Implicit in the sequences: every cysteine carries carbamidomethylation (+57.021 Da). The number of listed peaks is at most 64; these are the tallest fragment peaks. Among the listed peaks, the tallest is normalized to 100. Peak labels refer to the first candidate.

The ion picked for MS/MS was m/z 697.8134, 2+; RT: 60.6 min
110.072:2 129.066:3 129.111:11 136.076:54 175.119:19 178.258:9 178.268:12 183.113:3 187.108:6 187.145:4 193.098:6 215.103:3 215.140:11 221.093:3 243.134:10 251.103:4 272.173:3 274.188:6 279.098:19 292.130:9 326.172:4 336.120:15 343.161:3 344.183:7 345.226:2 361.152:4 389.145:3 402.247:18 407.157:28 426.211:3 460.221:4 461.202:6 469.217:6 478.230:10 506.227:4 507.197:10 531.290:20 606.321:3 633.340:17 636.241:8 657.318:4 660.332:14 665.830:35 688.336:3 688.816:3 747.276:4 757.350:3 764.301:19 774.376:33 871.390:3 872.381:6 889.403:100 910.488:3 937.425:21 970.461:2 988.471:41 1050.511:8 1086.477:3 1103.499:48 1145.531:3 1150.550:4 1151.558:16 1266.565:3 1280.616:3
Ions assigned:
175.12: y1 +R
274.19: y2 +V
345.23: y3 +A
402.25: y4 +G
531.29: y5 +E
660.33: y6 +E
774.38: y7 +N
889.40: y8 +D
988.47: y9 +V
1103.50: y10 +D
1266.57: y11 +Y
129.07: b2 +AG
292.13: b3 +Y
407.16: b4 +D
506.23: b5 +V
757.35: y7-NH3
871.39: y8-H2O
872.38: y8-NH3
970.46: y9-H2O
1086.48: y10-NH3
389.15: b4-H2O
478.23: a5
688.82: parent-H2O++
187.11: int DV-CO
193.10: int GY-CO
215.10: int DV
221.09: int GY
251.10: int YD-CO
279.10: int YD
336.12: int GYD
136.08: imm Y
Proposed sequence: AGYDVDNEEGAVR (99%)
Calculated monoisotopic mass: 1393.6110 Da
Mass error: +0.9 ppm
Explained intensity: 65%
Bond coverage: 11 of 12
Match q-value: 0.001
Source protein: Porin (ropAch1, Q2KAI4)
Protein's organism: Rhizobium etli
Observed mass: 1393.612 Da
Peptide ends: one end was not made by the enzyme
Order taken from the database: A1-G2

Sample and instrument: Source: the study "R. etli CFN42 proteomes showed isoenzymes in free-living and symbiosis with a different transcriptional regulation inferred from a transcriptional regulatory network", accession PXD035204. Species: Rhizobium etli CFN 42. Recorded for this sample: strain: CFN42; material: free-living cells; setting: free-living culture; time: 6 h growth; medium: minimal medium with ammonium chloride and succinate. The proteins had been digested by trypsin. Setup: LTQ, HCD.